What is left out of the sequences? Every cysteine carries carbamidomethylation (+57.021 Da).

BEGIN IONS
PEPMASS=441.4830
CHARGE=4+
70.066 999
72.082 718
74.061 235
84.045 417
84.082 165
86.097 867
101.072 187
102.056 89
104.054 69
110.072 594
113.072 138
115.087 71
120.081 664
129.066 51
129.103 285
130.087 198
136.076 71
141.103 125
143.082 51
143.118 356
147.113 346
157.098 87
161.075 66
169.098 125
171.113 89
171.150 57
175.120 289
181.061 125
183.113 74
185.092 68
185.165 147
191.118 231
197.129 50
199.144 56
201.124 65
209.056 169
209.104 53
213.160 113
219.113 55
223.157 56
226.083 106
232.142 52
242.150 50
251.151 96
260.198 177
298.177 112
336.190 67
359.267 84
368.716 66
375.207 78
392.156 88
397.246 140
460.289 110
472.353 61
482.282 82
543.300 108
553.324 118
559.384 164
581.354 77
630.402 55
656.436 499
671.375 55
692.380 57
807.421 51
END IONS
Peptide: AFAAAHGGSAGAQLAHIGR (confidence 90%)
Mass error: +0.3 ppm
Matched intensity: 32%
Backbone bonds with an ion: 5 of 18
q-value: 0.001
Source protein: Uncharacterized protein (SRIMR7_31490, A0ABY3ZB88)
Position in protein: 36-54
Taxon: Streptomyces rimosus
Order taken from the database: A1-F2, A3-L14, H16-I17
Peak identities: 84.045 is Q-NH3 immonium | 86.097 is L/I immonium | 101.072 is Q immonium | 110.072 is H immonium | 120.081 is F immonium | 175.120 is y1 | 191.118 is a2 | 219.113 is b2 | 232.142 is y2 | 482.282 is y4 | 553.324 is y5

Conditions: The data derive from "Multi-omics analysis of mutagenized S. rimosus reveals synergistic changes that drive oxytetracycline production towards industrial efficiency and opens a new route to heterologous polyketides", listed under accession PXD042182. Derived from Streptomyces rimosus subsp. rimosus. Proteolytic enzyme: trypsin. Analysis was carried out on Q Exactive HF. Multiply charged fragments may be listed at their singly charged m/z, since the data were charge-deconvoluted.